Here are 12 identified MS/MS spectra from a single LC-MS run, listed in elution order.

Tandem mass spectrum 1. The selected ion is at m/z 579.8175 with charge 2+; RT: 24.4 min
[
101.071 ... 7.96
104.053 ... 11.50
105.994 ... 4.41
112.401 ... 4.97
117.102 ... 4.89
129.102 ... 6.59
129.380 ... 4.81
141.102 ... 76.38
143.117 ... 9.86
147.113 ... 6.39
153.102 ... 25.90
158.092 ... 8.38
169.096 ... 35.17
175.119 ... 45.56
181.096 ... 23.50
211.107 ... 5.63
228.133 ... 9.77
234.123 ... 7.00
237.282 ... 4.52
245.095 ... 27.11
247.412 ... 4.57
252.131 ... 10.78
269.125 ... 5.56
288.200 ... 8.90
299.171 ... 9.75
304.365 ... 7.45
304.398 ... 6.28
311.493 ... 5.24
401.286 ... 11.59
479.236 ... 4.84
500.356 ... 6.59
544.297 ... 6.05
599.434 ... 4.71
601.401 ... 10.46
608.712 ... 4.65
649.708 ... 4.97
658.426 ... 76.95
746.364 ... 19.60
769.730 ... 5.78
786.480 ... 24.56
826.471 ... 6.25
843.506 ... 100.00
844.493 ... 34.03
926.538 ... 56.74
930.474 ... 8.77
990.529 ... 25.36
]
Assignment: APM[Oxidation]GQGTVLLR
Assignment confidence: firm, 99%
Formula: C49H87N15O15S
Ion assignments: 101.071: imm. Q; 104.053: imm. M; 141.102: a2; 158.092: y1-17; 169.096: b2; 175.119: y1; 245.095: internal PM[Oxidation]; 252.131: b3-64; 288.200: y2; 401.286: y3; 500.356: y4; 544.297: y10^2+; 601.401: y5; 658.426: y6; 786.480: y7; 826.471: y8-17; 843.506: y8; 926.538: y9-64; 990.529: y9

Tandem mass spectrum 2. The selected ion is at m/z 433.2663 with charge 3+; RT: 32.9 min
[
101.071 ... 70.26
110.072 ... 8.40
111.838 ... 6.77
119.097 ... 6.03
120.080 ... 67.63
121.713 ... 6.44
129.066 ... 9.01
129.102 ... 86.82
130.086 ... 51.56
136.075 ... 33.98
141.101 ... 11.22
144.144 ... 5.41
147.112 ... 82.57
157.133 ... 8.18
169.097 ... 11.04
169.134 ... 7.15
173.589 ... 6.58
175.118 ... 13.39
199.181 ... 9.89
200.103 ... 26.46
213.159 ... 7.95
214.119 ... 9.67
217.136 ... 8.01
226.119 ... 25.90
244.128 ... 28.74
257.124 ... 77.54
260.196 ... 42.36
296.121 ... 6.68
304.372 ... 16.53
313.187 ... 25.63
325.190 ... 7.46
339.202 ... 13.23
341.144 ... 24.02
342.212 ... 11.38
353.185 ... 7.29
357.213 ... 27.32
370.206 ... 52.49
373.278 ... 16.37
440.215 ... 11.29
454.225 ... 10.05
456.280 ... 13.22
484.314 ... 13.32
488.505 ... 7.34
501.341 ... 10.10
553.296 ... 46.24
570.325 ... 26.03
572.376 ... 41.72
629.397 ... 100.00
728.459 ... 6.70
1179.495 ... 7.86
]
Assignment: DKIVNVGAQLIK
Assignment confidence: firm, 99%
Formula: C58H104N16O17
Ion assignments: 101.071: imm. Q; 129.066: internal GA; 129.102: y1-18; 130.086: y1-17; 147.112: y1; 200.103: internal AQ; 213.159: internal IV; 214.119: internal VN; 226.119: b2-18; 244.128: b2; 257.124: internal GAQ; 260.196: y2; 313.187: internal VNV; 339.202: b3-18; 357.213: b3; 370.206: internal VNVG; 373.278: y3; 456.280: b4; 484.314: y4-17; 501.341: y4; 553.296: b5-17; 570.325: b5; 572.376: y5; 629.397: y6; 728.459: y7

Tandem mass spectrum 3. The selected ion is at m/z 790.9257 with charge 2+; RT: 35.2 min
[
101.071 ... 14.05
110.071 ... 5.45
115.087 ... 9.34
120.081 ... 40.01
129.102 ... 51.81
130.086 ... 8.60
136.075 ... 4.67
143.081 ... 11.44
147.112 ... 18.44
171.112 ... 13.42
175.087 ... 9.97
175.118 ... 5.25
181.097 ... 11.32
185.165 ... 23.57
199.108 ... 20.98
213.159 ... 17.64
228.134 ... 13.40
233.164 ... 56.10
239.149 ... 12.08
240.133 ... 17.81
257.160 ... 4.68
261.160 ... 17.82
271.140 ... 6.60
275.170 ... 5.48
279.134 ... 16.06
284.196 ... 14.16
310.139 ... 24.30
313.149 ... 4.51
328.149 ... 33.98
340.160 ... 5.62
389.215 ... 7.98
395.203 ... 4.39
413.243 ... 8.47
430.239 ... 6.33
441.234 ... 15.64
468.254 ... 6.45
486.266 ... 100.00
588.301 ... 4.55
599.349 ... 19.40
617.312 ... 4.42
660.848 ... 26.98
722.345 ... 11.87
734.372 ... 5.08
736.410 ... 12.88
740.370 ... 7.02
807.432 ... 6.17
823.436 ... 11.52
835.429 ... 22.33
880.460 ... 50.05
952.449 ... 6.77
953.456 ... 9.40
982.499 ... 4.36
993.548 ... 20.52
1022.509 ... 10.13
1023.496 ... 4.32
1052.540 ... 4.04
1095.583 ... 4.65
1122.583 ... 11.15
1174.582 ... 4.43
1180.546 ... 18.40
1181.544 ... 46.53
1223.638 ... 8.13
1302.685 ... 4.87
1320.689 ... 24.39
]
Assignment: LFPTEIGSHLPGGGAK
Assignment confidence: firm, 99%
Formula: C72H113N19O21
Ion assignments: 110.071: imm. H; 120.081: imm. F; 129.102: y1-18; 130.086: y1-17; 147.112: y1; 171.112: internal IG; 181.097: internal PT-18; 199.108: internal PT; 233.164: a2; 257.160: y3-18; 261.160: b2; 275.170: y3; 310.139: internal PTE-18; 328.149: internal PTE; 340.160: internal PGGGA; 389.215: y5; 395.203: internal IGSH; 441.234: internal PTEI; 486.266: y6; 588.301: b5; 599.349: y7; 660.848: y14^2+; 736.410: y8; 823.436: y9; 880.460: y10; 982.499: b9; 993.548: y11; 1095.583: b10; 1122.583: y12; 1223.638: y13; 1302.685: y14-18; 1320.689: y14

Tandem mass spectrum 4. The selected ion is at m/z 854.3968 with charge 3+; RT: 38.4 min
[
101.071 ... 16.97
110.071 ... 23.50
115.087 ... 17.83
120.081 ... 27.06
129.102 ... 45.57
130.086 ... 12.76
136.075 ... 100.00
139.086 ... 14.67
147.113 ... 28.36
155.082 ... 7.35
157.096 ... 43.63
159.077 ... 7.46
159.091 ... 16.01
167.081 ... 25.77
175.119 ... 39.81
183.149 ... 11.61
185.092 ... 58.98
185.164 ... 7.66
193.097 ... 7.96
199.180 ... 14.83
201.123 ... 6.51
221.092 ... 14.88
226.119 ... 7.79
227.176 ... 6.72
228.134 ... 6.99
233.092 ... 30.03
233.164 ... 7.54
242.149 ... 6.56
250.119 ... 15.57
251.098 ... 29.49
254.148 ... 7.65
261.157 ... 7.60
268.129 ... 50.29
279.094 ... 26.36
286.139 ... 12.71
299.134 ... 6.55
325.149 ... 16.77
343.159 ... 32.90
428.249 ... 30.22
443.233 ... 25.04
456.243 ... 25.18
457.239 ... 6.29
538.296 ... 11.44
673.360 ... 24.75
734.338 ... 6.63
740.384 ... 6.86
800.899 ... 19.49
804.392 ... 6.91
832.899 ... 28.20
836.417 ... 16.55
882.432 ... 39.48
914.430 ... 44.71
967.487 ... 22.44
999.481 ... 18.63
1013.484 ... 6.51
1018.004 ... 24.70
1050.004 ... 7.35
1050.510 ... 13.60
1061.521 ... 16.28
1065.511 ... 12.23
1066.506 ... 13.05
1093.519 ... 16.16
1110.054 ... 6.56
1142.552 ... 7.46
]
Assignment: YDPSTGIYGM[Oxidation]DFYVHLSRPGNR
Assignment confidence: good, 90%
Formula: C114H165N31O35S
Ion assignments: 110.071: imm. H; 120.081: imm. F; 136.075: imm. Y; 175.119: y1; 251.098: a2; 268.129: internal PST-18; 279.094: b2; 286.139: internal PST; 343.159: internal PSTG; 443.233: y4; 456.243: internal PSTGI; 673.360: y11^2+; 734.338: b7; 800.899: y14-64^2+; 804.392: y13^2+; 832.899: y14^2+; 882.432: y15-64^2+; 914.430: y15^2+; 967.487: y17-64^2+; 999.481: y17^2+; 1018.004: y18-64^2+; 1050.004: y18^2+; 1050.510: y18^2+ 13C; 1061.521: y19-64^2+; 1093.519: y19^2+

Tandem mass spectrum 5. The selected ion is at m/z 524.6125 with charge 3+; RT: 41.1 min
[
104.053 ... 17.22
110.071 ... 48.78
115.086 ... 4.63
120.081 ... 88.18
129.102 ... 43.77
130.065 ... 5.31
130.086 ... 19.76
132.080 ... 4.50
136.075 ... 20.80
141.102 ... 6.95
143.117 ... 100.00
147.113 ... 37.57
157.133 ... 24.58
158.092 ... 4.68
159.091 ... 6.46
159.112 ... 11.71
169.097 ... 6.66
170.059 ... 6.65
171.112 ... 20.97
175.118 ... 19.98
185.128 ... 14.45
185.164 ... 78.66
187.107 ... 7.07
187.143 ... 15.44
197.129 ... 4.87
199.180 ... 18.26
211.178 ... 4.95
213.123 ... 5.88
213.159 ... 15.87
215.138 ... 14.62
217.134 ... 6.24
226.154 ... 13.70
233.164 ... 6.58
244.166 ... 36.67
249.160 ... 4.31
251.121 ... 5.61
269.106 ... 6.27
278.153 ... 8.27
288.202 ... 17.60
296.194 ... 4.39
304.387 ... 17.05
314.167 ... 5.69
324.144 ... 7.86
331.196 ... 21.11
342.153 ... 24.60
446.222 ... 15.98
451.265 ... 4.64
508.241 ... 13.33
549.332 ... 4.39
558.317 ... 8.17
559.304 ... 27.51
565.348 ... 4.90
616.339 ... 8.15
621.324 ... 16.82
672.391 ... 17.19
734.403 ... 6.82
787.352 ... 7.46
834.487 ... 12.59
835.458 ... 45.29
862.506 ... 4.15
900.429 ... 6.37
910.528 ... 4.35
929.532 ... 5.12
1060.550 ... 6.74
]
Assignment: GIGFHMSGILIDSPK
Assignment confidence: firm, 99%
Formula: C71H114N18O20S
Ion assignments: 104.053: imm. M; 110.071: imm. H; 120.081: imm. F; 129.102: y1-18; 130.086: y1-17; 143.117: a2; 147.113: y1; 171.112: b2; 226.154: y2-18; 244.166: y2; 269.106: internal HM; 314.167: y3-17; 331.196: y3; 342.153: internal GFH; 446.222: y4; 559.304: y5; 621.324: b12^2+; 672.391: y6; 787.352: b8; 900.429: b9; 929.532: y9; 1060.550: y10

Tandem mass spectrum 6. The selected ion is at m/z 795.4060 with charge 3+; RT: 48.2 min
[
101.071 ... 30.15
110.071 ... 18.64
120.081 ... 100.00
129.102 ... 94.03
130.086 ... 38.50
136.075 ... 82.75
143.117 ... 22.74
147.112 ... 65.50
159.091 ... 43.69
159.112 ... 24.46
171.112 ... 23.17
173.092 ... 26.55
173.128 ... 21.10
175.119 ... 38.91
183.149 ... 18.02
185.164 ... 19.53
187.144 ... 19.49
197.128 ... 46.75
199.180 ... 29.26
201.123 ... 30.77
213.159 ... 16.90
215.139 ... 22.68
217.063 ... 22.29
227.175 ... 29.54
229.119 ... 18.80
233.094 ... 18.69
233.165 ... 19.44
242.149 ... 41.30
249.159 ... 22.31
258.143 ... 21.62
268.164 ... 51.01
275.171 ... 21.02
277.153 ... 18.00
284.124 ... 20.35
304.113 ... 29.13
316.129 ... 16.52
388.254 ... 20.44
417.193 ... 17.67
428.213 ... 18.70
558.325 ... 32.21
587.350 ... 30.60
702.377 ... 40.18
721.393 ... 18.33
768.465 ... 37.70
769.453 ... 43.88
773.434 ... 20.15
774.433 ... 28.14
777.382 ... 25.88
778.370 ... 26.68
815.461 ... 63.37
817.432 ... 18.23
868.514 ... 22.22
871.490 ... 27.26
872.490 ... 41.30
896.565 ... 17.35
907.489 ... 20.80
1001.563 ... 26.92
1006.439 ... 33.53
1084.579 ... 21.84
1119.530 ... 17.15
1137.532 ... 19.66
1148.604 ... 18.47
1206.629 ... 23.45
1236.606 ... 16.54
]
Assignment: VPYTTSGSGSSLVM[Oxidation]SVLDAQIQK
Assignment confidence: good, 90%
Formula: C102H170N26O37S
Ion assignments: 101.071: imm. Q; 129.102: y1-18; 130.086: y1-17; 136.075: imm. Y; 147.112: y1; 197.128: b2; 258.143: y2-17; 275.171: y2; 388.254: y3; 428.213: internal LDAQ; 587.350: y5; 702.377: y6; 815.461: y7; 1001.563: y9; 1006.439: b11-18; 1119.530: b12-18; 1137.532: b12; 1148.604: y10; 1236.606: b13

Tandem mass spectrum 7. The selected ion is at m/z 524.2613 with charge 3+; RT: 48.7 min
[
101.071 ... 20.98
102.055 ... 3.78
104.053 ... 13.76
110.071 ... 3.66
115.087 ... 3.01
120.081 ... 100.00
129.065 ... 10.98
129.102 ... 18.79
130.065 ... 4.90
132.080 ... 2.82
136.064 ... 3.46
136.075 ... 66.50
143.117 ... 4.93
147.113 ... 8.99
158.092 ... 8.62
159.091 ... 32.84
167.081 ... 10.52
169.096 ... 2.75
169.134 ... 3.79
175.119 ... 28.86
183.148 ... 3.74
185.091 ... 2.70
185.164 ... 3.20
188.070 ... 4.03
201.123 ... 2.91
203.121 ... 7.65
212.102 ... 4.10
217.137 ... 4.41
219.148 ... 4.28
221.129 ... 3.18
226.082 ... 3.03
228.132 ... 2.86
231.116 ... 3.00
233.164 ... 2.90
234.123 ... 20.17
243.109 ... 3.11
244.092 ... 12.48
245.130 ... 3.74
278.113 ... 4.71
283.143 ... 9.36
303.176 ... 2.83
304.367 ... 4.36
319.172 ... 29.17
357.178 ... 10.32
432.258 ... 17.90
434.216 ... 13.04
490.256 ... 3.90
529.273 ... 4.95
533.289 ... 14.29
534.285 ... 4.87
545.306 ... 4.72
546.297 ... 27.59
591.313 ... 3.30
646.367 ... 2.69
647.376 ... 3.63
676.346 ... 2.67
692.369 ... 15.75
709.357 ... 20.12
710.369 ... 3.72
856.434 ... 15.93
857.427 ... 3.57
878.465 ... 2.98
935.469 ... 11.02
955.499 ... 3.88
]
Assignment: GANELMVFYNLGSR
Assignment confidence: firm, 99%
Formula: C69H107N19O21S
Ion assignments: 101.071: a2; 102.055: imm. E; 104.053: imm. M; 120.081: imm. F; 129.065: b2; 136.075: imm. Y; 158.092: y1-17; 175.119: y1; 203.121: internal MV-28; 217.137: internal LM-28; 226.082: b3-17; 228.132: internal NL; 231.116: internal MV; 243.109: b3; 244.092: internal NE; 245.130: internal LM; 278.113: internal YN; 319.172: y3; 357.178: internal NEL; 432.258: y4; 529.273: y5-17; 546.297: y5; 591.313: y10-18^2+; 709.357: y6; 856.434: y7; 955.499: y8

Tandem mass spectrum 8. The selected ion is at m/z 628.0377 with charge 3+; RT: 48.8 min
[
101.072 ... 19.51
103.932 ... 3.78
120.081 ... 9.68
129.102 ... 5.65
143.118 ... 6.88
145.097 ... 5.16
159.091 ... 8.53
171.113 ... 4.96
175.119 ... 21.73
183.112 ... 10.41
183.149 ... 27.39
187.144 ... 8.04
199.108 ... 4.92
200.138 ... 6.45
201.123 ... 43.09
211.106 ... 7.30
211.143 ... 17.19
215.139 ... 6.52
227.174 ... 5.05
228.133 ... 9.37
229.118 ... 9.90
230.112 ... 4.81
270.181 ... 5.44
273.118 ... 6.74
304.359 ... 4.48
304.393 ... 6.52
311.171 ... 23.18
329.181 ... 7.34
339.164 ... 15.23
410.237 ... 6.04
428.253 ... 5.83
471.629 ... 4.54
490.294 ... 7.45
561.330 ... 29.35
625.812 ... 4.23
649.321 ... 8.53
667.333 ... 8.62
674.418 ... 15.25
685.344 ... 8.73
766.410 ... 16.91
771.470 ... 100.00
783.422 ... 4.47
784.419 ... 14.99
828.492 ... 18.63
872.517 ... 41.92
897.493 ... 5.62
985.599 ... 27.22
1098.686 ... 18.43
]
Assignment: EVGAVGTAVIITPIATITR
Assignment confidence: firm, 99%
Formula: C84H148N22O26
Ion assignments: 143.118: internal AV-28; 171.113: internal AV; 175.119: y1; 183.149: internal PI-28; 187.144: internal IT-28; 199.108: internal TP; 201.123: a2; 211.106: b2-18; 211.143: internal PI; 215.139: internal IT; 227.174: internal II; 228.133: internal VGA; 229.118: b2; 230.112: internal GTA; 329.181: internal AVGT; 339.164: b4-18; 428.253: y8-17^2+; 490.294: y4; 561.330: y5; 667.333: b8-18; 674.418: y6; 685.344: b8; 766.410: b9-18; 771.470: y7; 784.419: b9; 872.517: y8; 897.493: b10; 985.599: y9; 1098.686: y10

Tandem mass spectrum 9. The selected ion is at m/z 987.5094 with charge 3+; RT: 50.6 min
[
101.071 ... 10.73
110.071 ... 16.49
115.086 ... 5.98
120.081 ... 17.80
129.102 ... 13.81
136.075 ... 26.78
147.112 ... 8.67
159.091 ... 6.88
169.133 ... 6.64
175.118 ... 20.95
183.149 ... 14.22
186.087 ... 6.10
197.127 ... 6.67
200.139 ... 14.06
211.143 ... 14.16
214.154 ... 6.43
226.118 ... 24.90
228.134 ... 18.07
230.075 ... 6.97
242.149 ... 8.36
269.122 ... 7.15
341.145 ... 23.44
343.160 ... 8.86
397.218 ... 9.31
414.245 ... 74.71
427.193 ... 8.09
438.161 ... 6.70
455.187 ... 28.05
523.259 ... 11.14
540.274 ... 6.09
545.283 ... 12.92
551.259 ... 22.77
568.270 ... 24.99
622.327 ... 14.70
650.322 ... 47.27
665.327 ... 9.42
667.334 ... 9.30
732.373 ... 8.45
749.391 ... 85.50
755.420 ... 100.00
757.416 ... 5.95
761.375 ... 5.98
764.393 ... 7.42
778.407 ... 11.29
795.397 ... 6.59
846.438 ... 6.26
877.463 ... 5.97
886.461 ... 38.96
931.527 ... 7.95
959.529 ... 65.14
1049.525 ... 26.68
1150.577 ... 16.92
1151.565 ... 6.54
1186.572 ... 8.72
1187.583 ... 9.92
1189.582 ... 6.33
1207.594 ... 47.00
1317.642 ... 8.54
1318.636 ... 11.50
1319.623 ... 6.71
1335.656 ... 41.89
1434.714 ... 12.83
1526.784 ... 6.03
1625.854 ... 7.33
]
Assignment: NLADHVVPLPQDNLVQGTYMPLMPAAR
Assignment confidence: firm, 99%
Formula: C131H210N36O38S2
Ion assignments: 101.071: imm. Q; 110.071: imm. H; 136.075: imm. Y; 169.133: internal VP-28; 175.118: y1; 183.149: internal PL-28; 186.087: internal QG; 197.127: internal VP; 200.139: a2; 211.143: internal PL; 226.118: internal PQ; 228.134: b2; 230.075: internal DN; 341.145: internal PQD; 343.160: internal DNL; 397.218: y4-17; 414.245: y4; 455.187: internal PQDN; 523.259: a5; 545.283: y5; 551.259: b5; 568.270: internal PQDNL; 622.327: a6; 650.322: b6; 665.327: internal PLPQDN; 667.334: internal PQDNLV; 732.373: b7-17; 749.391: b7; 755.420: y7; 846.438: b8; 877.463: b16^2+; 886.461: y8; 931.527: a9; 959.529: b9; 1049.525: y9; 1150.577: y10; 1189.582: y11-18; 1207.594: y11; 1317.642: y12-18; 1318.636: y12-17; 1335.656: y12; 1434.714: y13; 1526.784: b14; 1625.854: b15

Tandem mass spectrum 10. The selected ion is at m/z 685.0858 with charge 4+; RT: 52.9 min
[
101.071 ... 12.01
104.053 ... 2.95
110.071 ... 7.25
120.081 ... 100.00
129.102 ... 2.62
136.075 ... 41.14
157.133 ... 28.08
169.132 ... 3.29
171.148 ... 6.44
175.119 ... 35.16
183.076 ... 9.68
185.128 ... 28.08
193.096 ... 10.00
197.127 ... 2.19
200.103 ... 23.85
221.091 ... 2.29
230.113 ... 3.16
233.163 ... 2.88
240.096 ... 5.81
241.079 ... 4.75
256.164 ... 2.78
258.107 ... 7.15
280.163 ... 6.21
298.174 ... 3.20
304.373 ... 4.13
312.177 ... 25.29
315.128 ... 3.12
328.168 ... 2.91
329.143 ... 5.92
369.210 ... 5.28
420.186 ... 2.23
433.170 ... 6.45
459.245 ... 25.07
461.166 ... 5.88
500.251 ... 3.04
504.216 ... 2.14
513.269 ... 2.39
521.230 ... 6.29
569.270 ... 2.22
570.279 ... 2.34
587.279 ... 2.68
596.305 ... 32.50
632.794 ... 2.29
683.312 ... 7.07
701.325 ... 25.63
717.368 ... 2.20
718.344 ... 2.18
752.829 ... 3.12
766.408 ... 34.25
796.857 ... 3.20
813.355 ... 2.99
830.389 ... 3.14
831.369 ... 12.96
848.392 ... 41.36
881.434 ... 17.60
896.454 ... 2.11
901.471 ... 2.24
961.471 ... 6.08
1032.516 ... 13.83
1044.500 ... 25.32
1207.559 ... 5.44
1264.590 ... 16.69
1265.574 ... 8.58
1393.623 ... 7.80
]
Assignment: MPVTASNFIALAQEGYYDGIHFHR
Assignment confidence: firm, 98%
Formula: C125H181N33O35S
Ion assignments: 101.071: imm. Q; 104.053: imm. M; 110.071: imm. H; 120.081: imm. F; 136.075: imm. Y; 157.133: internal IA-28; 169.132: internal PV-28; 175.119: y1; 185.128: internal IA; 193.096: internal GY-28; 197.127: internal PV; 200.103: internal AQ; 221.091: internal GY; 230.113: internal QE-28; 240.096: internal QE-18; 256.164: internal ALA; 258.107: internal QE; 280.163: internal PVT-18; 298.174: internal PVT; 312.177: y2; 315.128: internal QEG; 328.168: b3; 329.143: internal AQE; 369.210: internal PVTA; 420.186: internal ASNF; 459.245: y3; 500.251: b5; 569.270: y14^3+; 587.279: b6; 596.305: y4; 632.794: y10^2+; 683.312: b7-18; 701.325: b7; 752.829: y12-17^2+; 766.408: y6; 796.857: y13^2+; 830.389: b8-18; 831.369: b8-17; 848.392: b8; 881.434: y7; 961.471: b9; 1032.516: b10; 1044.500: y8; 1207.559: y9; 1264.590: y10; 1393.623: y11

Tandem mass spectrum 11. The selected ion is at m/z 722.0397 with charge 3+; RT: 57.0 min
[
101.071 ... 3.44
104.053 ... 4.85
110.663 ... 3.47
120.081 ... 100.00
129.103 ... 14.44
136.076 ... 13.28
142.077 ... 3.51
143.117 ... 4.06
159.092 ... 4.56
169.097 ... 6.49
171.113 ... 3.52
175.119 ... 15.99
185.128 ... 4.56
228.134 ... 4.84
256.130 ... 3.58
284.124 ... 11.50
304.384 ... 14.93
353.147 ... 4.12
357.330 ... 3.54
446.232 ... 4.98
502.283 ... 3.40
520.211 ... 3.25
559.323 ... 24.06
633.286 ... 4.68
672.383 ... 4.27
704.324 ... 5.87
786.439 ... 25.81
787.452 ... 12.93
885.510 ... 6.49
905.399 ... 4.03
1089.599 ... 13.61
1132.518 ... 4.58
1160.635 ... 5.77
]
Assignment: DPASYVASNVAGFVNILEAAR
Assignment confidence: firm, 99%
Formula: C96H150N26O31
Ion assignments: 120.081: imm. F; 136.076: imm. Y; 143.117: internal VA-28; 169.097: internal PA; 171.113: internal VA; 175.119: y1; 228.134: internal NI; 256.130: a3; 284.124: b3; 353.147: b4-18; 446.232: y4; 559.323: y5; 633.286: b6; 704.324: b7; 786.439: y7; 885.510: y8; 905.399: b9; 1089.599: y10; 1132.518: b12; 1160.635: y11

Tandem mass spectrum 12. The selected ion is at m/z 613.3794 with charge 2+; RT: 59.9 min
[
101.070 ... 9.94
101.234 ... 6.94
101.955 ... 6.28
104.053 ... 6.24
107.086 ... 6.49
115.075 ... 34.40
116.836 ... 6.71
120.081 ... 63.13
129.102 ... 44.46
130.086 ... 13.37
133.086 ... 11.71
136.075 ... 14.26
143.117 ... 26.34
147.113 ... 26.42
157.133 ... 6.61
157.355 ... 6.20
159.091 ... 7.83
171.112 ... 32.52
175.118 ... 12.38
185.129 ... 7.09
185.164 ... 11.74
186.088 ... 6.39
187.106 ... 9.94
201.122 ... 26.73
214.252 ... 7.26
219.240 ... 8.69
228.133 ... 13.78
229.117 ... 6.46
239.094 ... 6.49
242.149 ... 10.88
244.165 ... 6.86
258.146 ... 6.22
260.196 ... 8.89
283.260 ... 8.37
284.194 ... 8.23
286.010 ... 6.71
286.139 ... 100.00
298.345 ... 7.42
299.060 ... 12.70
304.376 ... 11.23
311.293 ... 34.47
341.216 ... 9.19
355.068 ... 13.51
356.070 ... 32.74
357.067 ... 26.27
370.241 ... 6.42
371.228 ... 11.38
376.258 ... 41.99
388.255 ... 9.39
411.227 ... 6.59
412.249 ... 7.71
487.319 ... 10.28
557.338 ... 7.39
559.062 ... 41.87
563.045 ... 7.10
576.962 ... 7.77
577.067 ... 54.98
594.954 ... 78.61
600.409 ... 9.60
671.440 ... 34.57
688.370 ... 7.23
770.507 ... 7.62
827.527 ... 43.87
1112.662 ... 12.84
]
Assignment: IGDLGVAIVQIK
Assignment confidence: firm, 99%
Formula: C56H100N14O16
Ion assignments: 101.070: imm. Q; 129.102: y1-18; 130.086: y1-17; 143.117: a2; 147.113: y1; 171.112: b2; 228.133: internal GVA; 258.146: a3; 260.196: y2; 284.194: internal VAI; 286.139: b3; 341.216: internal IVQ; 370.241: y3-18; 371.228: y3-17; 388.255: y3; 487.319: y4; 600.409: y5; 671.440: y6; 770.507: y7; 827.527: y8; 1112.662: y11

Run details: Organism of origin: Prorocentrum donghaiense. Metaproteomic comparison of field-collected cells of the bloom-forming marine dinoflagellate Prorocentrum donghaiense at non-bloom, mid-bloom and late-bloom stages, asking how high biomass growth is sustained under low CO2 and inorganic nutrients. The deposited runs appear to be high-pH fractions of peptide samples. Trypsin digestion, Strata-X C18 desalting, high-pH reversed-phase fractionation into 10 fractions, each analysed twice by nano-LC-MS/MS on a Q Exactive HF, data-dependent top-30 acquisition, label-free. Recorded for this sample: material: cells (field phytoplankton); setting: coastal sea, dinoflagellate bloom area; extract: tryptic peptides, high-pH reversed-phase fraction. enzyme=trypsin. The mass spectrometer used was Q Exactive HF, with HCD as the fragmentation method.